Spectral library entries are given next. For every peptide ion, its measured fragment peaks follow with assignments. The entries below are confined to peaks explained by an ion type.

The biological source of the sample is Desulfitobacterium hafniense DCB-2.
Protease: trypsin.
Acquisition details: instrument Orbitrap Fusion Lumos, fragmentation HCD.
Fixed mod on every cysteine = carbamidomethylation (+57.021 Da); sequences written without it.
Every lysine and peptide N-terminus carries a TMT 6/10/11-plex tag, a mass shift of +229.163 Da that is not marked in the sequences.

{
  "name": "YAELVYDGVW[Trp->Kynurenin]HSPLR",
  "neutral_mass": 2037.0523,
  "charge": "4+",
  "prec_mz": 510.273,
  "msms": [[102.055, 2, "imm(E)"], [110.072, 5, "imm(H)"], [136.076, 44, "imm(Y)"], [157.098, 3, "GV internal"], [158.093, 2, "y_1-NH3"], [175.120, 13, "y_1"], [225.099, 4, "HS internal"], [230.171, 9, "tag ion"], [251.104, 5, "YD-CO internal"], [272.126, 4, "DGV internal"], [279.099, 11, "YD internal"], [296.173, 2, "y_5-H2O++"], [305.179, 3, "y_5++"], [328.142, 4, "W[Trp->Kynurenin]H internal"], [336.121, 14, "YDG internal"], [365.241, 5, "a_1"], [368.231, 5, "y_3-NH3"], [385.258, 15, "y_3"], [391.703, 3, "y_6-NH3++"], [393.236, 16, "b_1"], [435.190, 3, "VYDG internal"], [436.279, 5, "a_2"], [455.264, 3, "y_4-NH3"], [464.274, 26, "b_2"], [469.257, 2, "y_8-H2O++"], [472.290, 31, "y_4"], [478.262, 7, "y_8++"], [526.770, 2, "y_9-H2O++"], [535.776, 7, "y_9++"], [565.322, 18, "a_3"], [591.339, 3, "y_5-H2O"], [592.319, 3, "y_5-NH3"], [593.317, 100, "b_3"], [608.302, 2, "y_10-H2O++"], [608.803, 2, "y_10-H2O++ isotope"], [609.350, 35, "y_5"], [617.307, 6, "y_10++"], [678.406, 9, "a_4"], [688.391, 2, "b_4-H2O"], [706.402, 48, "b_4"], [781.413, 2, "y_6-H2O"], [782.399, 8, "y_6-NH3"], [799.425, 24, "y_6"], [805.470, 7, "b_5"], [898.494, 3, "y_7"], [955.515, 9, "y_8"], [1070.543, 9, "y_9"]]
}
Confidence: high

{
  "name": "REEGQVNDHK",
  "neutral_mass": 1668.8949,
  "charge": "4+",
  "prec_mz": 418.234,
  "msms": [[101.072, 5, "imm(Q)"], [102.055, 9, "imm(E)"], [110.072, 90, "imm(H)"], [158.093, 5, "GQ-CO internal"], [186.088, 6, "GQ internal"], [230.171, 66, "tag ion"], [257.172, 23, "y_2++"], [305.682, 5, "y_3-H2O++"], [314.686, 5, "y_3++"], [322.684, 13, "b_3++"], [351.195, 13, "b_4++"], [371.708, 5, "y_4++"], [376.278, 100, "y_1"], [415.224, 55, "b_5++"], [464.759, 10, "b_6++"], [498.291, 12, "b_2-NH3"], [513.337, 21, "y_2"], [521.782, 22, "b_7++"], [570.779, 5, "b_8-NH3++"], [579.295, 25, "b_8++"], [627.335, 7, "b_3-NH3"], [628.366, 5, "y_3"], [684.354, 11, "b_4-NH3"], [701.381, 5, "b_4"], [801.444, 6, "a_5"], [812.414, 11, "b_5-NH3"], [829.442, 15, "b_5"]]
}
Confidence: very high

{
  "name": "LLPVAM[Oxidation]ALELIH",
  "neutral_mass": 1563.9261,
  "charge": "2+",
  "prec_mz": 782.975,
  "msms": [[110.072, 34, "imm(H)"], [156.077, 100, "y_1"], [157.134, 3, "AL-CO internal"], [169.134, 2, "PV-CO internal"], [185.129, 3, "AL internal"], [197.130, 3, "PV internal"], [219.081, 8, "AM[Oxidation] internal"], [230.171, 21, "tag ion"], [243.135, 8, "LE internal"], [251.151, 6, "y_2-H2O"], [268.167, 5, "PVA internal"], [269.162, 19, "y_2"], [290.118, 4, "AM[Oxidation]A internal"], [314.173, 3, "ALE internal"], [315.261, 13, "a_1"], [332.165, 2, "M[Oxidation]AL internal"], [343.256, 42, "b_1"], [382.247, 4, "y_3"], [415.203, 5, "PVAM[Oxidation] internal"], [428.345, 7, "a_2"], [456.340, 56, "b_2"], [486.240, 4, "PVAM[Oxidation]A internal"], [553.394, 4, "b_3"], [599.324, 3, "PVAM[Oxidation]AL internal"], [624.467, 12, "a_4"], [652.462, 37, "b_4"], [695.503, 3, "a_5"], [723.499, 62, "b_5"], [806.536, 13, "b_6-CH4SO"], [870.534, 14, "b_6"], [877.573, 25, "b_7-CH4SO"], [941.571, 25, "b_7"], [990.657, 11, "b_8-CH4SO"], [1045.603, 3, "y_10-CH4SO"], [1054.654, 5, "b_8"], [1119.699, 30, "b_9-CH4SO"], [1183.697, 18, "b_9"], [1232.783, 13, "b_10-CH4SO"], [1296.783, 4, "b_10"]]
}
Confidence: very high

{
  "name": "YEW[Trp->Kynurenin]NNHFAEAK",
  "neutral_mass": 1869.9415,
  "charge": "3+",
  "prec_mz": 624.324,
  "msms": [[110.072, 76, "imm(H)"], [120.081, 15, "imm(F)"], [136.076, 6, "imm(Y)"], [191.119, 3, "FA-CO internal"], [219.114, 3, "FA internal"], [224.115, 3, "NH-CO internal"], [230.171, 48, "tag ion"], [252.110, 4, "NH internal"], [257.141, 8, "HF-CO internal"], [285.136, 7, "HF internal"], [365.241, 7, "a_1"], [376.278, 31, "y_1"], [393.236, 18, "b_1"], [447.316, 46, "y_2"], [494.284, 7, "a_2"], [522.280, 24, "b_2"], [530.249, 3, "b_6-H2O++"], [530.742, 16, "b_6-NH3++"], [539.255, 18, "b_6++"], [558.349, 7, "y_3-H2O"], [576.359, 40, "y_3"], [612.789, 5, "b_7++"], [629.386, 3, "y_4-H2O"], [647.396, 100, "y_4"], [712.355, 18, "b_3"], [794.466, 57, "y_5"], [798.403, 10, "a_4"], [826.398, 37, "b_4"], [912.447, 20, "a_5"], [922.431, 3, "b_5-H2O"], [923.416, 8, "b_5-NH3"], [931.525, 5, "y_6"], [940.441, 60, "b_5"], [1049.507, 3, "a_6"], [1060.475, 6, "b_6-NH3"], [1077.500, 3, "b_6"]]
}
Confidence: high

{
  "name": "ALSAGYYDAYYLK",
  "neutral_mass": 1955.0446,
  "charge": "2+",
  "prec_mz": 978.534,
  "msms": [[136.076, 29, "imm(Y)"], [230.171, 100, "tag ion"], [273.213, 33, "a_1"], [279.100, 6, "YD internal"], [301.209, 69, "b_1"], [350.136, 6, "YDA internal"], [376.278, 48, "y_1"], [386.298, 12, "a_2"], [414.293, 37, "b_2"], [473.331, 8, "a_3"], [483.317, 6, "b_3-H2O"], [489.363, 25, "y_2"], [499.184, 4, "GYYD internal"], [501.326, 48, "b_3"], [544.368, 6, "a_4"], [554.352, 5, "b_4-H2O"], [572.363, 22, "b_4"], [629.385, 41, "b_5"], [652.426, 26, "y_3"], [764.454, 27, "a_6"], [792.449, 30, "b_6"], [815.490, 15, "y_4"], [886.528, 25, "y_5"], [927.515, 5, "a_7"], [955.514, 12, "b_7"], [1001.554, 8, "y_6"], [1052.528, 4, "b_8-H2O"], [1070.540, 77, "b_8"], [1141.578, 33, "b_9"], [1164.620, 9, "y_7"], [1276.642, 8, "a_10"], [1304.639, 21, "b_10"], [1384.708, 8, "y_9"], [1467.703, 7, "b_11"], [1542.773, 6, "y_11"], [1580.796, 5, "b_12"]]
}
Confidence: very high